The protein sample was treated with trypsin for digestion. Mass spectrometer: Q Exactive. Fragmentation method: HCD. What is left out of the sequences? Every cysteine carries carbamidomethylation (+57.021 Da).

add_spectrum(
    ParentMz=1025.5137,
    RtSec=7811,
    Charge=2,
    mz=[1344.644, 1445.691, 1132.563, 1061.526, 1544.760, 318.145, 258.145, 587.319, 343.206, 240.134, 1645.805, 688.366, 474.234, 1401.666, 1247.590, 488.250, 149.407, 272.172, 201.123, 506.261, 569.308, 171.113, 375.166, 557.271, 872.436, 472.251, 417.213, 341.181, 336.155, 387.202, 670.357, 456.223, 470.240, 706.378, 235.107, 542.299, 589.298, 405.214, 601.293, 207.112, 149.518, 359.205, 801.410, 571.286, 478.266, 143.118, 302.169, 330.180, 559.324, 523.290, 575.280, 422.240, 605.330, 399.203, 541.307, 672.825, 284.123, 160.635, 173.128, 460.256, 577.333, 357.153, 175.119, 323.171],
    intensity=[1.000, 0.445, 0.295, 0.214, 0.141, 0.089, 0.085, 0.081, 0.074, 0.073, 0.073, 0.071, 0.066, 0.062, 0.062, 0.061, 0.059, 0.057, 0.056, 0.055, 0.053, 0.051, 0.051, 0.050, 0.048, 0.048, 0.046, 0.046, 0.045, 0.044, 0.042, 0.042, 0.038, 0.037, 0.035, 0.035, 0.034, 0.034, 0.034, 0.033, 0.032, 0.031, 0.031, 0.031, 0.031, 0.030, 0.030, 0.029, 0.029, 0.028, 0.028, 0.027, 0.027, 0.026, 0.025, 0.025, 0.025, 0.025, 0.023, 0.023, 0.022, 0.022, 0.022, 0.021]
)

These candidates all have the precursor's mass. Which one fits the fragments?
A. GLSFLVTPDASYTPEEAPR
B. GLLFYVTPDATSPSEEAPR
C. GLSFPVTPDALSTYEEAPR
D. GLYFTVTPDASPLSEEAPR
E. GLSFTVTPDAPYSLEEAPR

E

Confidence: 0.99
Peak identities: y1+ (175.12); y2+ (272.17); y3+ (343.21); y4+ (472.25); y5+ (601.29); y7+ (801.41); y9+ (1061.53); y10+ (1132.56); y11+ (1247.59); y12+ (1344.64); y12++ (672.83); y13+ (1445.69); y14+ (1544.76); y15+ (1645.81); b2+ (171.11); b3+ (258.15); b4+ (405.21); b5+ (506.26); b6+ (605.33); b7+ (706.38); b3-H2O+ (240.13); b4-H2O+ (387.20); b5-H2O+ (488.25); b6-H2O+ (587.32); b7-H2O+ (688.37); a2+ (143.12); a5+ (478.27); a6+ (577.33); int. LS-CO (173.13); int. LS (201.12); int. SF-CO (207.11); int. SF (235.11); int. PDA (284.12); int. TVT (302.17); int. SFT-H2O (318.15); int. SFT (336.16)